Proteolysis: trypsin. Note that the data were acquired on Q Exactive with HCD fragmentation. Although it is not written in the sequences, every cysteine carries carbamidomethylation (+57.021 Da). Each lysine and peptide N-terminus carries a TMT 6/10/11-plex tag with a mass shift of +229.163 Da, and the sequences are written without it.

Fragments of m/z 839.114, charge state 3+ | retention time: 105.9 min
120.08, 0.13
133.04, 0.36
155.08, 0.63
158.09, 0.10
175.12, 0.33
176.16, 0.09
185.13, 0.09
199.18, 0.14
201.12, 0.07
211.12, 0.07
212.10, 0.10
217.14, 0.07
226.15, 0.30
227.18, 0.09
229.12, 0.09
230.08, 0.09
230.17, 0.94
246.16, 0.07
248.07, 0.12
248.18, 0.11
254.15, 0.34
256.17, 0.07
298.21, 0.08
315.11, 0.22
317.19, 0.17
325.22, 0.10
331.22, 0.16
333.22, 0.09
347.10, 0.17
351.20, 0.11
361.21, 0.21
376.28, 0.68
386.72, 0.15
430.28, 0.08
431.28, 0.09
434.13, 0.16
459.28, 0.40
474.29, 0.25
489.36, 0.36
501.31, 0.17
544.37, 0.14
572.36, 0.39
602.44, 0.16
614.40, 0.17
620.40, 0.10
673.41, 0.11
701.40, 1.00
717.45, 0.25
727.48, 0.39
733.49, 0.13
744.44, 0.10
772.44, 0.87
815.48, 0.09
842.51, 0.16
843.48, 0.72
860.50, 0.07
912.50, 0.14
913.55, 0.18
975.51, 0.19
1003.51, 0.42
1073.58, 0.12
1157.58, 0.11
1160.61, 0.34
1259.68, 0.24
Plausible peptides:
- TQLEAACPGVVSCADILALAAR [near certain, 99%]
Formula: C104[13C]4H184N29[15N]O34S2 | Bond coverage: 20 of 21
Fragment ions:
120.08, 0.13 none
133.04, 0.36 imm. C(cam)
155.08, 0.63 internal-PG
158.09, 0.10 y1-NH3
175.12, 0.33 y1
176.16, 0.09 none
185.13, 0.09 internal-LA
199.18, 0.14 internal-IL-CO
201.12, 0.07 internal-DI-CO
211.12, 0.07 none
212.10, 0.10 none
217.14, 0.07 none
226.15, 0.30 none
227.18, 0.09 internal-IL
229.12, 0.09 internal-DI
230.08, 0.09 none
230.17, 0.94 cleaved tag
246.16, 0.07 y2
248.07, 0.12 internal-SC
248.18, 0.11 none
254.15, 0.34 internal-PGV
256.17, 0.07 internal-GVV
298.21, 0.08 internal-ILA
315.11, 0.22 internal-CPG
317.19, 0.17 y3
325.22, 0.10 none
331.22, 0.16 b1
333.22, 0.09 none
347.10, 0.17 internal-CAD
351.20, 0.11 none
361.21, 0.21 none
376.28, 0.68 none
386.72, 0.15 none
430.28, 0.08 y4
431.28, 0.09 a2
434.13, 0.16 internal-SCAD
459.28, 0.40 b2
474.29, 0.25 none
489.36, 0.36 none
501.31, 0.17 y5
544.37, 0.14 a3
572.36, 0.39 b3
602.44, 0.16 none
614.40, 0.17 y6
620.40, 0.10 none
673.41, 0.11 a4
701.40, 1.00 b4
717.45, 0.25 none
727.48, 0.39 y7
733.49, 0.13 none
744.44, 0.10 a5
772.44, 0.87 b5
815.48, 0.09 a6
842.51, 0.16 y8
843.48, 0.72 b6
860.50, 0.07 none
912.50, 0.14 none
913.55, 0.18 y9
975.51, 0.19 a7
1003.51, 0.42 b7
1073.58, 0.12 y10
1157.58, 0.11 b9
1160.61, 0.34 y11
1259.68, 0.24 y12